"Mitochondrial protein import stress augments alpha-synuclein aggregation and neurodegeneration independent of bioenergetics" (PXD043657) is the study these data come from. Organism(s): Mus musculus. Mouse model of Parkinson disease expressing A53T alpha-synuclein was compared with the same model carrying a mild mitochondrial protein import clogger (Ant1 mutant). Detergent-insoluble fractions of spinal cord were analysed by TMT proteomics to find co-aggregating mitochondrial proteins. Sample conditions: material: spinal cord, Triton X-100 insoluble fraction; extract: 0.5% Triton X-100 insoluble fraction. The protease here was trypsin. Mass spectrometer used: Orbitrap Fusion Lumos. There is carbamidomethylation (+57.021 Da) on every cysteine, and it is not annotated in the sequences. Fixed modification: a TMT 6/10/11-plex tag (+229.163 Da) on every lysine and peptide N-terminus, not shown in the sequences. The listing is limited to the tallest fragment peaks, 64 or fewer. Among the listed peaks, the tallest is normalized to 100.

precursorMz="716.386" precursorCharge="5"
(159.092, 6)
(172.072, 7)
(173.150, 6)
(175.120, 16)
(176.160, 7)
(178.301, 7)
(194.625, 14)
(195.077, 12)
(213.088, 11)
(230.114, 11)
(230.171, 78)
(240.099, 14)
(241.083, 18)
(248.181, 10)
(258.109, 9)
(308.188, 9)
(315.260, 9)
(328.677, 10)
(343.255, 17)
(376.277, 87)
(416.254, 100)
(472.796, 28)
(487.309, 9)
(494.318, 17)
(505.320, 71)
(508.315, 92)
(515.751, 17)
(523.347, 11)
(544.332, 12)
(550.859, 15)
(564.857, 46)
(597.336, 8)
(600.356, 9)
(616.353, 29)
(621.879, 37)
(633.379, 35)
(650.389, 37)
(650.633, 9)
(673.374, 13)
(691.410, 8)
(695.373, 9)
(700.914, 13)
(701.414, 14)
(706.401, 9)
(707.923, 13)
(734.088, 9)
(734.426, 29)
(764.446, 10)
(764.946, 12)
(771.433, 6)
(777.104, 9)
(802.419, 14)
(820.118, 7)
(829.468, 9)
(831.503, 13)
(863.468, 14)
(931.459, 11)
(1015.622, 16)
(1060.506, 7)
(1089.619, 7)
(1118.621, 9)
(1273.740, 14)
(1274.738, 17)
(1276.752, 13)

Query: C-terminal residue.
That is lysine (K).

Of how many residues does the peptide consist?
It contains 23 residues.

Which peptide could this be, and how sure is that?
KEDIAINGEVEGKEEEEQETQEK 99%

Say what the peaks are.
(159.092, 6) unassigned
(172.072, 7) int. NG
(173.150, 6) unassigned
(175.120, 16) unassigned
(176.160, 7) unassigned
(178.301, 7) unassigned
(194.625, 14) unassigned
(195.077, 12) unassigned
(213.088, 11) unassigned
(230.114, 11) int. TQ
(230.171, 78) intact tag
(240.099, 14) int. EQ-H2O
(241.083, 18) unassigned
(248.181, 10) unassigned
(258.109, 9) int. EQ
(308.188, 9) y_3-H2O++
(315.260, 9) unassigned
(328.677, 10) unassigned
(343.255, 17) unassigned
(376.277, 87) y_1
(416.254, 100) b_3++
(472.796, 28) b_4++
(487.309, 9) y_2-H2O
(494.318, 17) unassigned
(505.320, 71) y_2
(508.315, 92) b_5++
(515.751, 17) unassigned
(523.347, 11) unassigned
(544.332, 12) int. EGK
(550.859, 15) unassigned
(564.857, 46) b_6++
(597.336, 8) unassigned
(600.356, 9) unassigned
(616.353, 29) y_3-NH3
(621.879, 37) b_7++
(633.379, 35) y_3
(650.389, 37) b_8++
(650.633, 9) unassigned
(673.374, 13) int. EGKE
(691.410, 8) unassigned
(695.373, 9) unassigned
(700.914, 13) unassigned
(701.414, 14) unassigned
(706.401, 9) b_9-NH3++
(707.923, 13) unassigned
(734.088, 9) b_14+++
(734.426, 29) y_4
(764.446, 10) b_10++
(764.946, 12) b_10++ isotope
(771.433, 6) unassigned
(777.104, 9) b_15+++
(802.419, 14) unassigned
(820.118, 7) b_16+++
(829.468, 9) unassigned
(831.503, 13) b_3
(863.468, 14) y_5
(931.459, 11) unassigned
(1015.622, 16) b_5
(1060.506, 7) unassigned
(1089.619, 7) unassigned
(1118.621, 9) unassigned
(1273.740, 14) unassigned
(1274.738, 17) unassigned
(1276.752, 13) unassigned

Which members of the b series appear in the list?
b3, b4, b5, b6, b7, b8, b10, b14, b15 and b16.